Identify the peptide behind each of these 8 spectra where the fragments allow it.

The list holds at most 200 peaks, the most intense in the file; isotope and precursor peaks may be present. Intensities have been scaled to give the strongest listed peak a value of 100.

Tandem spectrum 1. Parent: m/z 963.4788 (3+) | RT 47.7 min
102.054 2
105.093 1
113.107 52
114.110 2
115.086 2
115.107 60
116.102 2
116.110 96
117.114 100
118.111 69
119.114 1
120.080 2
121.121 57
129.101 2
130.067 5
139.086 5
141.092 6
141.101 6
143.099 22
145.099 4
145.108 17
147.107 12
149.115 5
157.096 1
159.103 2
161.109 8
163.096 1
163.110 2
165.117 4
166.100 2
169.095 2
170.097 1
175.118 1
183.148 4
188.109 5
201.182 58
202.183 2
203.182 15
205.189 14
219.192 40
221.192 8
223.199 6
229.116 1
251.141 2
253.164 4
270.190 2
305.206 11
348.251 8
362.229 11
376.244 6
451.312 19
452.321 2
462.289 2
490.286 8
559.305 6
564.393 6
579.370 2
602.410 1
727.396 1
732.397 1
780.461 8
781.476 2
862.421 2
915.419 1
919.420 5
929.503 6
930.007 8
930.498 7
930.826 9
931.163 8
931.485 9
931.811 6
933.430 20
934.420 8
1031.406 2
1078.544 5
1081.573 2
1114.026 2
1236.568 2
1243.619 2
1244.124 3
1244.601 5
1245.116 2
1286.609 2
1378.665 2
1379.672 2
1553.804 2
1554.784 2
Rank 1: (itraq8)-GQS(ph)C(cam)VDLRPLPAEEGDSELK(itraq8) 90%
Fragment ions:
imm(E) 102.05
reporter ion 113.11
reporter ion 114.11
reporter ion 115.11
reporter ion 116.10
reporter ion 116.11
reporter ion 117.11
reporter ion 118.11
reporter ion 119.11
reporter ion 121.12
whole tag 305.21
b1 362.23
y1 451.31
a2 462.29
b2 490.29
b3-H3PO4 559.31
y2 564.39
y4 780.46
y14 2+ 929.50
y14 2+ isotope 930.01
b6-H3PO4 933.43
b6 1031.41
b18-H3PO4 2+ 1114.03

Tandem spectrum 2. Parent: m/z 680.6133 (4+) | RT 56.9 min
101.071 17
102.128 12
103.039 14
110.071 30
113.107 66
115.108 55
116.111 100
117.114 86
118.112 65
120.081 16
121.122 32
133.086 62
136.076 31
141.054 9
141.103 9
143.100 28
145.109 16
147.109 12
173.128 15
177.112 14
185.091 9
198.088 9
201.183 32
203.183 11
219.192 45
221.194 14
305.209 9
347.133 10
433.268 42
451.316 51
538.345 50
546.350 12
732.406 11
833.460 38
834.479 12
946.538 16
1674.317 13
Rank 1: (itraq8)-QLADTLLSQS(ph)PSEVSLQSK(itraq8) 45%; else (itraq8)-QLADTLLSQSPSEVS(ph)LQSK(itraq8) 20%; else (itraq8)-QLADTLLS(ph)QSPSEVSLQSK(itraq8) 15%; else (itraq8)-QLADTLLSQSPS(ph)EVSLQSK(itraq8) 10%
Fragment ions under the best match:
imm(Q) 101.07
reporter ion 113.11
reporter ion 115.11
reporter ion 116.11
reporter ion 117.11
reporter ion 118.11
reporter ion 121.12
whole tag 305.21
b1 433.27
y1 451.32
y2 538.35
b2 546.35
b4 732.41
b5 833.46
b6 946.54

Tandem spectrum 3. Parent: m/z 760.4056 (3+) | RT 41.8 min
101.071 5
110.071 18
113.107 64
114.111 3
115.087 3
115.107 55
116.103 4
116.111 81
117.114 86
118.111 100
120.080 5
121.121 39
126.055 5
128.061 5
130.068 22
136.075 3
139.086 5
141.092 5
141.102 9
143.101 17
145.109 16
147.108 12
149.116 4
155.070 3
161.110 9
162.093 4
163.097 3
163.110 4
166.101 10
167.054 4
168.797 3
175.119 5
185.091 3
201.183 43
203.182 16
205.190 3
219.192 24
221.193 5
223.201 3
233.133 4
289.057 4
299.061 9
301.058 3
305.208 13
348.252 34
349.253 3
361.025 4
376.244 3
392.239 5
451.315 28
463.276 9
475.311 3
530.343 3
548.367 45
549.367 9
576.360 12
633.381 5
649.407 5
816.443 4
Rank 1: (itraq8)-SAIGNS(ph)ISSNTTLTPK(itraq8) 55%; else (itraq8)-SAIGNSISSNTTLT(ph)PK(itraq8) 10%; else (itraq8)-SAIGNSISSNTT(ph)LTPK(itraq8) 10%; else (itraq8)-SAIGNSIS(ph)SNTTLTPK(itraq8) 10%
Fragment ions under the best match:
reporter ion 113.11
reporter ion 114.11
reporter ion 115.11
reporter ion 116.10
reporter ion 116.11
reporter ion 117.11
reporter ion 118.11
reporter ion 121.12
whole tag 305.21
b1 392.24
y1 451.32
b2 463.28
y2 548.37
y2 isotope 549.37
b3 576.36
b4 633.38
y3 649.41
b6-H3PO4 816.44

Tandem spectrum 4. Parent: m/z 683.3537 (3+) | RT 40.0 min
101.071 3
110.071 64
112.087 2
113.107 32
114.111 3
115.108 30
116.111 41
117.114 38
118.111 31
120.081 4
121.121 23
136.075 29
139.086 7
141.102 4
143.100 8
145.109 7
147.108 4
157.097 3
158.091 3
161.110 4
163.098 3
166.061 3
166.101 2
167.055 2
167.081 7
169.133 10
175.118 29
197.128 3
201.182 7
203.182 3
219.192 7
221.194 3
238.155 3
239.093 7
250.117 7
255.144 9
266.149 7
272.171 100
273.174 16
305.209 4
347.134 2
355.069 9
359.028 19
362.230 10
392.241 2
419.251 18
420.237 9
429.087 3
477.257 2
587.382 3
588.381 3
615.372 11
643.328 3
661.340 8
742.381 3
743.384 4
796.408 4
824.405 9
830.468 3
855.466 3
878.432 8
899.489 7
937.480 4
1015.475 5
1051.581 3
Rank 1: (itraq8)-GGPVSQS(ph)PVLLQNDPR 95%
Fragment ions:
imm(Q) 101.07
imm(R-NH3) 112.09
reporter ion 113.11
reporter ion 114.11
reporter ion 115.11
reporter ion 116.11
reporter ion 117.11
reporter ion 118.11
reporter ion 121.12
y1-NH3 158.09
y1 175.12
y2-NH3 255.14
y2 272.17
y2 isotope 273.17
whole tag 305.21
b1 362.23
b2 419.25
a4 587.38
a4 isotope 588.38
b4 615.37
y6 742.38
b6 830.47
y7 855.47
b7-H3PO4 899.49
y9 1051.58

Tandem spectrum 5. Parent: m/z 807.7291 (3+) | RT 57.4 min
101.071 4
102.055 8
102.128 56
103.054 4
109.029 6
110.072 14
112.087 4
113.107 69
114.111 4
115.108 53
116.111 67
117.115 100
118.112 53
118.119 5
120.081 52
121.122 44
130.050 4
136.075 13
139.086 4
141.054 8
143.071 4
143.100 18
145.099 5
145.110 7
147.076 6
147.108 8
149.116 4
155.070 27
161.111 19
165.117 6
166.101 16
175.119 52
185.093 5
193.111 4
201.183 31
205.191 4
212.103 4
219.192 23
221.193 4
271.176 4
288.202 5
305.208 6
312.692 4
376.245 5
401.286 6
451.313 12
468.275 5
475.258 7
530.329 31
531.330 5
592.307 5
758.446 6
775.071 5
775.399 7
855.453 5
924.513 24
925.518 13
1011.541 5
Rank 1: (itraq8)-YRNPNFSESPS(ph)LDELLR 90%; else (itraq8)-YRNPNFSES(ph)PSLDELLR 5%
Fragment ions under the best match:
imm(E) 102.06
imm(R-NH3) 112.09
reporter ion 113.11
reporter ion 114.11
reporter ion 115.11
reporter ion 116.11
reporter ion 117.12
reporter ion 118.11
reporter ion 118.12
reporter ion 121.12
imm(Y) 136.08
y1 175.12
y2-NH3 271.18
y2 288.20
b2 2+ 312.69
y3 401.29
b1 468.28
b5 2+ 475.26
y4 530.33
y4 isotope 531.33
b7 2+ 592.31
y6 758.45
prec-H3PO4 3+ 775.07
prec-H3PO4 3+ isotope 775.40
y8-H3PO4 924.51
y8-H3PO4 isotope 925.52
y9-H3PO4 1011.54

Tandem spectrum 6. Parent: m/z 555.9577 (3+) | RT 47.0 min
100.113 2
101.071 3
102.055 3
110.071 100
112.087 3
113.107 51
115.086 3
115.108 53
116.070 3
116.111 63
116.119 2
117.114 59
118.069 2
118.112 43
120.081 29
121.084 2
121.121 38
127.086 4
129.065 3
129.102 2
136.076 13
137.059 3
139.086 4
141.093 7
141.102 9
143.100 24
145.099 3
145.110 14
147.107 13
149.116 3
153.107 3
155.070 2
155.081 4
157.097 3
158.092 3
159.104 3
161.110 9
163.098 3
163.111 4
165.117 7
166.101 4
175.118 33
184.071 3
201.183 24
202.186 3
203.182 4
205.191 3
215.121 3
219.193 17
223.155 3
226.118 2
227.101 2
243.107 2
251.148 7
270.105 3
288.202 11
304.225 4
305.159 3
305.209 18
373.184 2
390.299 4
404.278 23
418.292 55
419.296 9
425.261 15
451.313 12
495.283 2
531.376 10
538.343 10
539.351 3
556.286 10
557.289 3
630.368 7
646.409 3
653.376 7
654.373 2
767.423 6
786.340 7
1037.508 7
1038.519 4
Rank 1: (itraq8)-LINSS(ph)NDLHLR 55%; else (itraq8)-LINS(ph)SNDLHLR 45%
Fragment ions under the best match:
imm(H) 110.07
imm(R-NH3) 112.09
reporter ion 113.11
reporter ion 115.11
reporter ion 116.11
reporter ion 116.12
reporter ion 117.11
reporter ion 118.11
reporter ion 121.12
y1-NH3 158.09
y1 175.12
int LH-CO 223.16
int LH 251.15
y2 288.20
whole tag 305.21
a1 390.30
b1 418.29
b1 isotope 419.30
y3 425.26
b2 531.38
y4 538.34
y4 isotope 539.35
y5 653.38
y5 isotope 654.37
y6 767.42
y9-H3PO4 1037.51
y9-H3PO4 isotope 1038.52

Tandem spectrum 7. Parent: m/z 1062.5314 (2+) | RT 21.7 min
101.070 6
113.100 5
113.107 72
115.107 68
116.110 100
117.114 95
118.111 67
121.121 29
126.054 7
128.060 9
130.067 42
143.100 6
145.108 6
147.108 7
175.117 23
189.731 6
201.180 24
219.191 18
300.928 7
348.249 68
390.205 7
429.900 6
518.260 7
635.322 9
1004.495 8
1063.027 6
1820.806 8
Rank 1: (itraq8)-SNEQSAAQSASQIQSQR 90%
Fragment ions:
imm(Q) 101.07
reporter ion 113.11
reporter ion 115.11
reporter ion 116.11
reporter ion 117.11
reporter ion 118.11
reporter ion 121.12
y1 175.12
y3 390.21
y4 518.26
b3 635.32
y9 1004.50

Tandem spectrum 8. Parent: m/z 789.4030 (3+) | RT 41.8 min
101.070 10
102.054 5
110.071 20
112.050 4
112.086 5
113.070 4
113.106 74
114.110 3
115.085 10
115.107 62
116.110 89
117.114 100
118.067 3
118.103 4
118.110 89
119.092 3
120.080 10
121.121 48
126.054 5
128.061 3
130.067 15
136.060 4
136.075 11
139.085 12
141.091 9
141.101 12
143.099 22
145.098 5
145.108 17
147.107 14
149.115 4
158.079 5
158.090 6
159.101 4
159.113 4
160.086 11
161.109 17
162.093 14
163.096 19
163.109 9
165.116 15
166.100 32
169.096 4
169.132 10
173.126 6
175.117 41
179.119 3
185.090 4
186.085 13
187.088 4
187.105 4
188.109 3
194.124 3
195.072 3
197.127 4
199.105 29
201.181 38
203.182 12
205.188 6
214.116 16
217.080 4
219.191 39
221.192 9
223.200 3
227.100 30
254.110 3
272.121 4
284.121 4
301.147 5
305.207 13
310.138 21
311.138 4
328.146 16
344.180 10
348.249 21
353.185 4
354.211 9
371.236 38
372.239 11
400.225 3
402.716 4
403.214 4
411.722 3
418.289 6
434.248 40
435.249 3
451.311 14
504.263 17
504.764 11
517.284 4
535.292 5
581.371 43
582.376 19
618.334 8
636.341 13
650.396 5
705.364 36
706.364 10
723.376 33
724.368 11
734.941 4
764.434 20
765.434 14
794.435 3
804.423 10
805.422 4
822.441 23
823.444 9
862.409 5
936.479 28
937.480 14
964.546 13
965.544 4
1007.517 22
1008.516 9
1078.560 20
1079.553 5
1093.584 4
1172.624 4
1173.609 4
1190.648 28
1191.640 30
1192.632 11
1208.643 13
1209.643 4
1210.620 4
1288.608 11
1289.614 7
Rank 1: (itraq8)-ETTSVNAAPETVNS(ph)PLPVR 99%
Fragment ions:
imm(E) 102.05
imm(R-NH3) 112.09
reporter ion 113.11
reporter ion 114.11
reporter ion 115.11
reporter ion 116.11
reporter ion 117.11
reporter ion 118.10
reporter ion 118.11
reporter ion 121.12
y1-NH3 158.09
y1 175.12
int SVN 301.15
whole tag 305.21
int PET-H2O 310.14
int PET 328.15
y3-NH3 354.21
y3 371.24
y3 isotope 372.24
b1 434.25
b1 isotope 435.25
b2-H2O 517.28
b2 535.29
y5 581.37
y5 isotope 582.38
b3-H2O 618.33
b3 636.34
y6-H3PO4 650.40
b4-H2O 705.36
b4-H2O isotope 706.36
b4 723.38
y7-H3PO4 764.43
y7-H3PO4 isotope 765.43
b5-H2O 804.42
b5-H2O isotope 805.42
b5 822.44
b5 isotope 823.44
y7 862.41
b6 936.48
b6 isotope 937.48
y9-H3PO4 964.55
y9-H3PO4 isotope 965.54
b7 1007.52
b7 isotope 1008.52
b8 1078.56
y10-H3PO4 1093.58
y11-H3PO4 1190.65
y11 1288.61
y11 isotope 1289.61

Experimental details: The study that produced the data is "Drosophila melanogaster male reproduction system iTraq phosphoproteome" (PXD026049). The sample was taken from Drosophila melanogaster. The study asks how Wolbachia (wMel) infection changes the phosphoproteome of the male reproductive system of Drosophila melanogaster, in relation to spermatogenesis. Male reproductive systems from Wolbachia-infected flies and uninfected (Wolbachia-free) flies were compared in three biological replicates each using iTRAQ labelling and phosphopeptide enrichment. The sample: material: male reproductive system (testis, accessory gland, ejaculatory duct, ejaculatory bulb); extract: TiO2 phosphopeptide enrichment; mixed conditions: Wolbachia wMel-infected and uninfected males, 3 replicates each. The digesting enzyme was trypsin. Precursors were fragmented using HCD; instrument: Q Exactive HF.